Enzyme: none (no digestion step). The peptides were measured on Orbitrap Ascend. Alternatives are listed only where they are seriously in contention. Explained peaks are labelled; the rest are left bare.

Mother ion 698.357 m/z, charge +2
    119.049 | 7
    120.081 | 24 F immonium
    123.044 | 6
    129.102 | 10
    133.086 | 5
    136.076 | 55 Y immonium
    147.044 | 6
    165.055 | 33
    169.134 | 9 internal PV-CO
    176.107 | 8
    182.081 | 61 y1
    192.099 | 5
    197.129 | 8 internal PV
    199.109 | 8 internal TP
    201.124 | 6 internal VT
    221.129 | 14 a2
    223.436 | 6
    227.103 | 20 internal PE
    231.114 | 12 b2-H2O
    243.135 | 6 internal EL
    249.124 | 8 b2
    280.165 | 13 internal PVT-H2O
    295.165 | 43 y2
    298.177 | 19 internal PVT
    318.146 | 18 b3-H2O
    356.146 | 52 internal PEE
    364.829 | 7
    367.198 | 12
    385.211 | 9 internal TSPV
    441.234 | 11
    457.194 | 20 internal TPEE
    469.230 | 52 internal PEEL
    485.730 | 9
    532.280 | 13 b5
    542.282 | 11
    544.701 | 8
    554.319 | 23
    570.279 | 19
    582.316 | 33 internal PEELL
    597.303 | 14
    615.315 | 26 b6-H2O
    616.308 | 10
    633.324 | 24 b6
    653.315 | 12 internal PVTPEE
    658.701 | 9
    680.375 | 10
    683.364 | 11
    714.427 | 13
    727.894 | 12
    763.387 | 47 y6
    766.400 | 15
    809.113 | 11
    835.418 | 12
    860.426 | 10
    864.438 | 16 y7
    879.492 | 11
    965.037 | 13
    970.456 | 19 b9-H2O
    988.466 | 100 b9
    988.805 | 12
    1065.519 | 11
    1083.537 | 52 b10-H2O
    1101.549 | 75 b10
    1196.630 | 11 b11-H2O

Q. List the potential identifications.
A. FTSPVTPEELLY
Est. probability: 99%

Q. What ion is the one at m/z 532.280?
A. The peak at m/z 532.280 is assigned to b5, which represents the first 5 residues (FTSPV), charge 1+.

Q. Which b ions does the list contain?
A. b2, b5, b6, b9 and b10.

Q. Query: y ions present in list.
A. y1, y2, y6 and y7.

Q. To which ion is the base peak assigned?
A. The peak at m/z 988.466 is assigned to b9, which represents the first 9 residues (FTSPVTPEE), charge 1+.